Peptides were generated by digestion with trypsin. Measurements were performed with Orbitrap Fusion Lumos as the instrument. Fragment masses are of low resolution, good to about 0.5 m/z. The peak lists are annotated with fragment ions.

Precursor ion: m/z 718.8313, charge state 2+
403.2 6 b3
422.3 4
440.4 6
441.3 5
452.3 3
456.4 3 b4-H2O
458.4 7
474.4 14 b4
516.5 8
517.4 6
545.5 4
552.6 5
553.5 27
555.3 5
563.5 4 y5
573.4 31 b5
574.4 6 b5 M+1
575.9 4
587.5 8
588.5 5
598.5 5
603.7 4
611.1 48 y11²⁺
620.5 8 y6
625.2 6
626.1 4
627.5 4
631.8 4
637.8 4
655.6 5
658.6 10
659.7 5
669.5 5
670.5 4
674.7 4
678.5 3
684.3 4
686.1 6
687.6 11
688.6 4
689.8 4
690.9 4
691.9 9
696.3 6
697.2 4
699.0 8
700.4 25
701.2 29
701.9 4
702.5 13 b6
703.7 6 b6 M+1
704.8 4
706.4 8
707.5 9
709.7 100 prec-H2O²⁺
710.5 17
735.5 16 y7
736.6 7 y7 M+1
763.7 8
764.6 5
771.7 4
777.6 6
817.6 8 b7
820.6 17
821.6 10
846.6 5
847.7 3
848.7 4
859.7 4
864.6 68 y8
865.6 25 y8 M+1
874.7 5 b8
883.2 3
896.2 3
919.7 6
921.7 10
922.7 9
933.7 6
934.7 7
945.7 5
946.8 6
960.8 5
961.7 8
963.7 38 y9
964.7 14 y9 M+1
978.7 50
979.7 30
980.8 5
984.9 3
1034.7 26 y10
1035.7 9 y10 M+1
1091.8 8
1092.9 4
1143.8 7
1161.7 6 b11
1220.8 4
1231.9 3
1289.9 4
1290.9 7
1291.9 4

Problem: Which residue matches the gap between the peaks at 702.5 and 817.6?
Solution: The gap comes to 115.1. The residue that fits is aspartate (D), residue mass 115.0.

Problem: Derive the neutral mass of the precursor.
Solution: A neutral mass of 1435.648 Da follows from (m/z − 1.00728) × 2.

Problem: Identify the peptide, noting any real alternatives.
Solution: {"TDWAVEDGSTVEK": "confident, 99%"}

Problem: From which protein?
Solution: Nicotinate-nucleotide pyrophosphorylase [carboxylating] (SELMODRAFT_229197, D8S6B4), residues 85 to 97.

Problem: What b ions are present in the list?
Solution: b3, b4, b5, b6, b7, b8 and b11.

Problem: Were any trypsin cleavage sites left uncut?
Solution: None.